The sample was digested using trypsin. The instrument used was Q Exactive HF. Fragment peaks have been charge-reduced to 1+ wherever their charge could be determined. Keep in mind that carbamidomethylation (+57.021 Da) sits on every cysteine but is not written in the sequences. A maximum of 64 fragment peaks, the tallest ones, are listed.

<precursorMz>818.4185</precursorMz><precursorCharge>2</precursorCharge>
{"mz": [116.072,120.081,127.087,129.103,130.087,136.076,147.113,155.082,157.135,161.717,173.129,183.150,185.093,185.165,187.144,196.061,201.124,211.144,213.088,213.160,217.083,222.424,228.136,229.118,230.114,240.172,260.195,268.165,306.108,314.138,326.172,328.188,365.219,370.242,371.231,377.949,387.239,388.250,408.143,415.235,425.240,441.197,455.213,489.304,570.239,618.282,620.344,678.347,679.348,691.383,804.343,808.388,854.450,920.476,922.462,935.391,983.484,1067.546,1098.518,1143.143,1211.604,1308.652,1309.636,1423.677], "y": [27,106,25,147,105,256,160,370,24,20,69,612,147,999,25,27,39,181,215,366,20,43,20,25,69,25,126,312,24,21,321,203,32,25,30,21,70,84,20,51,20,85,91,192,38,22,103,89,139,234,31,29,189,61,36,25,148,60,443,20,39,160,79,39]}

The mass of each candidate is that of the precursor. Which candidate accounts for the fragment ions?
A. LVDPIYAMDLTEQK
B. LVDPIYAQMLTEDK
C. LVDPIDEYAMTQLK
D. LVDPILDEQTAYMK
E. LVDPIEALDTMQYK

C - LVDPIDEYAMTQLK. Totals of matched b and y ions: 8 for A, 8 for B, 15 for C, 8 for D and 9 for E.

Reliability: confident
Fragment matches:
y1 147.113
y2 260.195
y3 388.250
y4 489.304
y5 620.344
y6 691.383
y7 854.450
y8 983.484
y9 1098.518
y10 1211.604
y11 1308.652
y12 1423.677
b2 213.160
b3 328.188
b4 425.240
y1-H2O 129.103
y1-NH3 130.087
y3-NH3 371.231
a2 185.165
int PI-CO 183.150
int DP-CO 185.093
int ID-CO 201.124
int PI 211.144
int DP 213.088
int ID 229.118
int TQ 230.114
int DPI 326.172
int DEY 408.143
int DPID 441.197
int PIDE 455.213
int PIDEY 618.282
immonium Y 136.076